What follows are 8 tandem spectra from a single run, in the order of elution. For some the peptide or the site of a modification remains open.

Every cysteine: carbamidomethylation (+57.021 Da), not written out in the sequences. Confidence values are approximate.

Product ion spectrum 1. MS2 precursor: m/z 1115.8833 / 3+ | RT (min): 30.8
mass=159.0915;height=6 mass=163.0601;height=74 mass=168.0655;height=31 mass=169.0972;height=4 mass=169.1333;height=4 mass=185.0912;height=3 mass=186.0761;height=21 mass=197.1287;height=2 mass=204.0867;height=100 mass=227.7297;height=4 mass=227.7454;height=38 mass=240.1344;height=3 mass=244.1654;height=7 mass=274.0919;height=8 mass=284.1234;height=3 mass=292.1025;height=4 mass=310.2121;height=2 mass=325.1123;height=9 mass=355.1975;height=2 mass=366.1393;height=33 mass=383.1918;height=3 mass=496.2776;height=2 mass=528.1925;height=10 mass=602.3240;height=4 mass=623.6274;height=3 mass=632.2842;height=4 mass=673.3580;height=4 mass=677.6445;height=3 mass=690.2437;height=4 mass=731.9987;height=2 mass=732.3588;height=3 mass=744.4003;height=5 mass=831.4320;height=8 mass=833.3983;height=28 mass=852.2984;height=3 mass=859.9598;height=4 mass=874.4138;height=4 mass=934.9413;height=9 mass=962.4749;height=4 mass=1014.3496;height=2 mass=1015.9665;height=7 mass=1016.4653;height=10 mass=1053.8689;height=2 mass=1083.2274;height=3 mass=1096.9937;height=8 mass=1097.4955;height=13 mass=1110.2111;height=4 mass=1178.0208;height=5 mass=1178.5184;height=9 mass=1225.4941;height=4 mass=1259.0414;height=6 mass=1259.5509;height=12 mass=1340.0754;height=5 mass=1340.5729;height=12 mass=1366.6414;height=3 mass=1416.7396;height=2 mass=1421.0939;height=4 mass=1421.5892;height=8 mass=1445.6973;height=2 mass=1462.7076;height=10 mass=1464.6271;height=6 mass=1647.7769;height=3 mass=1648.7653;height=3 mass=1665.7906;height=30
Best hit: ADPVLLNNHSNLKPAPTVPAAPSS[Phospho]PDTTSEPK
Confidence: 0.60
Other possibilities: ADPVLLNNHSNLKPAPTVPAAPS[Phospho]SPDTTSEPK - 0.25; something else - 0.15
Labelled peaks (top candidate): 244.17 y(2) | 874.41 y(8) | 1225.49 y(11) | 1464.63 y(14) | 284.12 b(3) | 383.19 b(4) | 496.28 b(5) | 355.20 y(3)-H2O | 1366.64 y(14)-H3PO4 | 1083.23 parent-H3PO4^3 | 1110.21 parent-NH3^3

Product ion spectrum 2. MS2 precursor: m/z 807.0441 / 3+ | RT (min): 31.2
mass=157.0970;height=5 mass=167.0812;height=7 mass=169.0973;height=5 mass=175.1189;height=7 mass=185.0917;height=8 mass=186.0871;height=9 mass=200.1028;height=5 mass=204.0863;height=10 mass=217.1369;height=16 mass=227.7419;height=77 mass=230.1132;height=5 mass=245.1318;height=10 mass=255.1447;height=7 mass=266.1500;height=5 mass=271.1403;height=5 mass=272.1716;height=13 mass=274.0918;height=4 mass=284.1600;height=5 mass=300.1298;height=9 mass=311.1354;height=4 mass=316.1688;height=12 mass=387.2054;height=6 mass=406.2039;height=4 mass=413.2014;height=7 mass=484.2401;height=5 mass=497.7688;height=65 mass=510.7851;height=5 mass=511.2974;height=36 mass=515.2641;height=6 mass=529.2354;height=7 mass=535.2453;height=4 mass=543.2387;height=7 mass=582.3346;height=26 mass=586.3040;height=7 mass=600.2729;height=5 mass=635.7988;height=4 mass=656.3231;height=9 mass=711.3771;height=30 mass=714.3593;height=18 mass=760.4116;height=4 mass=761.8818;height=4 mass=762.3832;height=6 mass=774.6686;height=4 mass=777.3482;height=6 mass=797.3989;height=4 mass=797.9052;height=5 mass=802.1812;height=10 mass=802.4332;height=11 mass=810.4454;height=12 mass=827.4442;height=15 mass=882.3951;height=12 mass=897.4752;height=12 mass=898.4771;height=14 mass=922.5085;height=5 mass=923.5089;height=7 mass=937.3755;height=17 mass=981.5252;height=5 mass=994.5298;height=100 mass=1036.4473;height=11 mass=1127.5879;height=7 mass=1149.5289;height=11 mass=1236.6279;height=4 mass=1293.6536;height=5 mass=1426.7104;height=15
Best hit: GEQDLISN[Deamidated]GQQVLVCNQEGSSR
Confidence: 0.80
Other possibilities: something else - 0.20
Labelled peaks: 175.12 y(1) | 406.20 y(4) | 535.25 y(5) | 777.35 y(7) | 937.38 y(8) | 1036.45 y(9) | 1149.53 y(10) | 882.40 y(16)^2 | 543.24 b(5) | 656.32 b(6)

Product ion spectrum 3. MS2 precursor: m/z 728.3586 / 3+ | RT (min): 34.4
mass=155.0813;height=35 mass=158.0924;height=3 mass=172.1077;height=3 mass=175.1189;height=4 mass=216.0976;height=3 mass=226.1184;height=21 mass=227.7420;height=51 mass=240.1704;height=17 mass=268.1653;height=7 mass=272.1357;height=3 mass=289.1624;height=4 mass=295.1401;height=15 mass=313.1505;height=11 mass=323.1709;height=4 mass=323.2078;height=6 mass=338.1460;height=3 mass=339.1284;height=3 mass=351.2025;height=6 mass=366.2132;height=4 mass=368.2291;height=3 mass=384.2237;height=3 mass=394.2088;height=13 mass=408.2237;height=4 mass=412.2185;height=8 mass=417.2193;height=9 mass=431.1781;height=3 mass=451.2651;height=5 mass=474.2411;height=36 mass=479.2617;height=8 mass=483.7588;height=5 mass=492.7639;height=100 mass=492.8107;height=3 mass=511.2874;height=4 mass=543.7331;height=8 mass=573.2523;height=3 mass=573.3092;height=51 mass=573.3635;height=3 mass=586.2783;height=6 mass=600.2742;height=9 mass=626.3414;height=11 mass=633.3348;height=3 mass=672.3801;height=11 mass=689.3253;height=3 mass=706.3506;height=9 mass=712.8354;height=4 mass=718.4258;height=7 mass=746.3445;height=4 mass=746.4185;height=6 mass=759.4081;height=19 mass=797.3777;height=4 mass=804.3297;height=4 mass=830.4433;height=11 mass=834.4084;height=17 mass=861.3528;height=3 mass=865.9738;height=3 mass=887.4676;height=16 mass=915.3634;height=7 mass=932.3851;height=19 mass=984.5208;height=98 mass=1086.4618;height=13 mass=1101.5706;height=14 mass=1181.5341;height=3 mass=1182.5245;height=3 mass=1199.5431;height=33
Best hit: QSGT[Phospho]PPGVGAPGIPGASVVGGAGGR
Confidence: 0.90
Other possibilities: none close
Order not fixed by the main ion series: Q1-S2, G3-V8, P11-G12, G21-A22
Labelled peaks: 175.12 y(1) | 289.16 y(3) | 417.22 y(5) | 474.24 y(6) | 573.31 y(7) | 672.38 y(8) | 759.41 y(9) | 830.44 y(10) | 887.47 y(11) | 984.52 y(12) | 492.76 y(12)^2 | 626.34 y(15)^2 | 216.10 b(2) | 804.33 b(8) | 861.35 b(9) | 932.39 b(10) | 1086.46 b(12) | 1199.54 b(13) | 158.09 y(1)-NH3 | 272.14 y(3)-NH3 | 483.76 y(12)-H2O^2 | 706.35 b(8)-H3PO4 | 834.41 b(10)-H3PO4 | 915.36 b(10)-NH3 | 1101.57 b(13)-H3PO4 | 1181.53 b(13)-H2O | 1182.52 b(13)-NH3 | 155.08 PG internal | 226.12 GAP internal | 268.17 PGI internal | 313.15 PGAS internal | 351.20 PPGV internal | 408.22 PPGVG internal | 412.22 PGASV internal | 479.26 PPGVGA internal | 511.29 PGASVV internal

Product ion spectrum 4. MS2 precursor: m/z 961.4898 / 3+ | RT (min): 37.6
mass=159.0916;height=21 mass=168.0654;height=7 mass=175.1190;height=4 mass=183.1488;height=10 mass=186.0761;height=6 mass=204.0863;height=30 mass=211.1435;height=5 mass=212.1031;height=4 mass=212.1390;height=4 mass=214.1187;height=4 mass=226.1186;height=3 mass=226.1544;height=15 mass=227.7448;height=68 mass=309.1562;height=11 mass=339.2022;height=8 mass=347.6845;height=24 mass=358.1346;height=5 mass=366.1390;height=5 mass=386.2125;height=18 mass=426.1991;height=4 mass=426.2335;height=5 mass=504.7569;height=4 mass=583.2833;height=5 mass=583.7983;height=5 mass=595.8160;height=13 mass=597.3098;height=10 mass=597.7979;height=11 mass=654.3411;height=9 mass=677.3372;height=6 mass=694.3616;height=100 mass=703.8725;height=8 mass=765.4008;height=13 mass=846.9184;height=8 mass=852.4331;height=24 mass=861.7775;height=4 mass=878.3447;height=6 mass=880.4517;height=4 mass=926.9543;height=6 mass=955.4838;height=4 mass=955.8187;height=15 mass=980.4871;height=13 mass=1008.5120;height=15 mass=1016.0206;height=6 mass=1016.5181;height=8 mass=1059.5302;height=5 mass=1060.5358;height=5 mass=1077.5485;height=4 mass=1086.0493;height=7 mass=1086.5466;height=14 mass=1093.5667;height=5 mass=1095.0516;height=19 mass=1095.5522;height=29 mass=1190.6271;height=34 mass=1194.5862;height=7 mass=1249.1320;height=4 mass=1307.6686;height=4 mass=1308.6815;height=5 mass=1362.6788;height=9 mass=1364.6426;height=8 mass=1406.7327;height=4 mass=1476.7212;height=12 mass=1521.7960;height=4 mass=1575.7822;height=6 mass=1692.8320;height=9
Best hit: AN[Deamidated]GNPKPTVQWLVNGDPLQSAPPNPNR
Confidence: 0.85
Other possibilities: ANGN[Deamidated]PKPTVQWLVNGDPLQSAPPNPNR - 0.10
Order not fixed by the main ion series: A1-N4, P5-K6, P7-V9, G15-D16, P23-N24, P25-N26
Labelled peaks (top candidate): 175.12 y(1) | 386.21 y(3) | 597.31 y(5) | 694.36 y(6) | 347.68 y(6)^2 | 765.40 y(7) | 852.43 y(8) | 980.49 y(9) | 1093.57 y(10) | 1190.63 y(11) | 595.82 y(11)^2 | 1362.68 y(13) | 1476.72 y(14) | 1575.78 y(15) | 358.13 b(4) | 583.28 b(6) | 880.45 b(9) | 1008.51 b(10) | 504.76 b(10)^2 | 1194.59 b(11) | 597.80 b(11)^2 | 1307.67 b(12) | 654.34 b(12)^2 | 1406.73 b(13) | 703.87 b(13)^2 | 1692.83 b(16) | 846.92 b(16)^2 | 1016.02 b(19)^2 | 1059.53 b(20)^2 | 1095.05 b(21)^2 | 1249.13 b(24)^2 | 677.34 y(6)-NH3 | 1086.05 b(21)-H2O^2 | 1086.55 b(21)-NH3^2 | 955.48 parent-H2O^3 | 955.82 parent-NH3^3 | 183.15 PL-CO internal | 211.14 PL internal | 212.10 NP internal | 214.12 VN internal | 226.15 PK internal | 309.16 PPN internal | 339.20 PLQ internal | 426.23 PTVQ internal | 159.09 imm. W | 1016.52 b(19)^2 iso1 | 1095.55 b(21)^2 iso1 | 1308.68 b(12) iso1

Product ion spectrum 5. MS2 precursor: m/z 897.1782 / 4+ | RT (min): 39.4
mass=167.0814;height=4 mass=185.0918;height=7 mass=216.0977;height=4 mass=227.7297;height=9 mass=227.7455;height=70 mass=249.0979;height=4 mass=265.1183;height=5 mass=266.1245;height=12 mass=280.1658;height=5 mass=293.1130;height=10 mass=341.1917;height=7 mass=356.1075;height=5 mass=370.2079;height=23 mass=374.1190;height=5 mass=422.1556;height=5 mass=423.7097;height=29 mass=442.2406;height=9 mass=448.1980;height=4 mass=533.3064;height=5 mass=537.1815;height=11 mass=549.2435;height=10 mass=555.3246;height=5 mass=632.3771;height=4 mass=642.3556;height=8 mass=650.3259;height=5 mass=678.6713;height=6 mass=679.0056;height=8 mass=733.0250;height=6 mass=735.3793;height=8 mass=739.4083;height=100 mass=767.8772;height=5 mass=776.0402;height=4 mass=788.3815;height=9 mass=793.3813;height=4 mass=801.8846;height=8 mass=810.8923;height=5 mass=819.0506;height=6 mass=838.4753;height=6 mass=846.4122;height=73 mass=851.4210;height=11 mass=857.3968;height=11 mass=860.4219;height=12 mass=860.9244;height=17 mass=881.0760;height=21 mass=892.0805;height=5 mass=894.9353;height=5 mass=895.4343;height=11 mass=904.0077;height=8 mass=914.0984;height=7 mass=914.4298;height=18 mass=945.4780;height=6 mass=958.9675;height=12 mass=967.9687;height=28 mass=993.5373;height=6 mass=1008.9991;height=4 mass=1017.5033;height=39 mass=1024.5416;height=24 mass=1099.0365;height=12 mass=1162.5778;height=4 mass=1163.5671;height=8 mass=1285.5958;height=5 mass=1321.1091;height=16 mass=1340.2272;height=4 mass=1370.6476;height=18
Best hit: HQQLLDLAQDHFSSVSQVYEEDAVPSITP[Oxidation]CR
Confidence: 0.75
Other possibilities: something else - 0.25
Labelled peaks: 448.20 y(3) | 549.24 y(4) | 846.41 y(7) | 423.71 y(7)^2 | 945.48 y(8) | 266.12 b(2) | 735.38 b(6) | 1162.58 b(10) | 650.33 b(11)^2 | 810.89 b(14)^2 | 860.42 b(15)^2 | 967.97 b(17)^2 | 1017.50 b(18)^2 | 678.67 b(18)^3 | 1099.04 b(19)^2 | 733.03 b(19)^3 | 1163.57 b(20)^2 | 776.04 b(20)^3 | 819.05 b(21)^3 | 1285.60 b(22)^2 | 857.40 b(22)^3 | 1321.11 b(23)^2 | 881.08 b(23)^3 | 1370.65 b(24)^2 | 914.10 b(24)^3 | 249.10 b(2)-NH3 | 801.88 b(14)-H2O^2 | 851.42 b(15)-H2O^2 | 894.94 b(16)-H2O^2 | 895.43 b(16)-NH3^2 | 958.97 b(17)-H2O^2 | 1009.00 b(18)-NH3^2 | 167.08 PS-H2O internal | 185.09 PS internal | 216.10 SQ internal | 265.12 YE-CO internal | 293.11 YE internal | 356.11 EED-H2O internal | 370.21 QQL internal | 374.12 EED internal | 422.16 YEE internal | 537.18 YEED internal | 679.01 b(18)^3 iso1 | 860.92 b(15)^2 iso1 | 914.43 b(24)^3 iso1

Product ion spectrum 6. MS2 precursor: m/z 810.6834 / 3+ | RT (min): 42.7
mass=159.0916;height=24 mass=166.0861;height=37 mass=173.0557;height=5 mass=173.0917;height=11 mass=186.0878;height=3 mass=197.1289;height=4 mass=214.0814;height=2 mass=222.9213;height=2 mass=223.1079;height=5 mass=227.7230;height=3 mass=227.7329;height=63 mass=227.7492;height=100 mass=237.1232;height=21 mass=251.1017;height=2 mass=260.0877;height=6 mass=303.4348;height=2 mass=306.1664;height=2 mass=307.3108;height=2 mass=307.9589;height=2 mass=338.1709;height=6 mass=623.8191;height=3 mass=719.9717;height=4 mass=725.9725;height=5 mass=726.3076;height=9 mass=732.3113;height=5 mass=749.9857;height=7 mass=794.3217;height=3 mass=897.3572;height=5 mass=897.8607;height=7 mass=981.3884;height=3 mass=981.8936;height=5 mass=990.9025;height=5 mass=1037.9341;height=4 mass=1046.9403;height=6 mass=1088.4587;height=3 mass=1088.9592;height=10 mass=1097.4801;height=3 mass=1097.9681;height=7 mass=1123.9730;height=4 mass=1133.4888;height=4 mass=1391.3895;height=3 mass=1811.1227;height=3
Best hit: DGSYSAFGDHNGQGQGNTWLTAF
Confidence: 0.90
Other possibilities: none close
Order not fixed by the main ion series: D1-G2, Y4-T18, W19-L20
Labelled peaks: 166.09 y(1) | 237.12 y(2) | 338.17 y(3) | 173.06 b(2) | 260.09 b(3) | 897.36 b(18)^2 | 1046.94 b(20)^2 | 981.39 b(19)-H2O^2 | 981.89 b(19)-NH3^2 | 1037.93 b(20)-H2O^2 | 1088.46 b(21)-H2O^2 | 1088.96 b(21)-NH3^2 | 1123.97 b(22)-H2O^2 | 159.09 imm. W | 897.86 b(18)^2 iso1

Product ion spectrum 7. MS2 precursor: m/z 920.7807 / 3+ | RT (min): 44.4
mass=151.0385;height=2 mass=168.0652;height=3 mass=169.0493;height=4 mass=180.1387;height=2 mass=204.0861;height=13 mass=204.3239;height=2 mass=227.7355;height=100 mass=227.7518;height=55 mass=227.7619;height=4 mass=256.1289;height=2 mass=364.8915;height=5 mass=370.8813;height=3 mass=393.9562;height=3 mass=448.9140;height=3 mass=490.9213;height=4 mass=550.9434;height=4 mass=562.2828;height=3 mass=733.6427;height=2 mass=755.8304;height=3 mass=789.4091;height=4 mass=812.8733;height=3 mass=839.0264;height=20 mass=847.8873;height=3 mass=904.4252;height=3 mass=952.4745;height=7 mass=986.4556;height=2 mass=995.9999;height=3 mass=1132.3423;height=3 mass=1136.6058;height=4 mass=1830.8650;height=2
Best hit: GYGLCHGAAGNAYAFLALYNLTQDAK at M+1
Confidence: 0.60
Other possibilities: something else - 0.40
Labelled peaks: 562.28 y(5) | 789.41 y(7) | 952.47 y(8) | 1136.61 y(10) | 755.83 b(15)^2 | 847.89 b(17)^2 | 904.43 b(18)^2

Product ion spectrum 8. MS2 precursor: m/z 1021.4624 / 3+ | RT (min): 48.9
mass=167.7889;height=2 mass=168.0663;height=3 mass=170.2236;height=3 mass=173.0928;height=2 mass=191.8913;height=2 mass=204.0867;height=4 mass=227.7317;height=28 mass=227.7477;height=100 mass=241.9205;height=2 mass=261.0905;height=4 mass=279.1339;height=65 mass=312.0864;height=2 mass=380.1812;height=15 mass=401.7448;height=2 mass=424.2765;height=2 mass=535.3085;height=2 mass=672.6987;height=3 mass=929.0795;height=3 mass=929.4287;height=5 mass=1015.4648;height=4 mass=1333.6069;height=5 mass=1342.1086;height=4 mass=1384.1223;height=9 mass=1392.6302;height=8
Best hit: METYCNSGSTDTSSVINAVTHALTAATPY
Confidence: 0.60
Other possibilities: something else - 0.40
Labelled peaks: 279.13 y(2) | 380.18 y(3) | 261.09 b(2) | 1342.11 b(26)^2 | 1392.63 b(27)^2 | 1384.12 b(27)-NH3^2 | 1015.46 parent-H2O^3 | 173.09 TA internal

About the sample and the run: Digestion was done with trypsin. The method of fragmentation was HCD.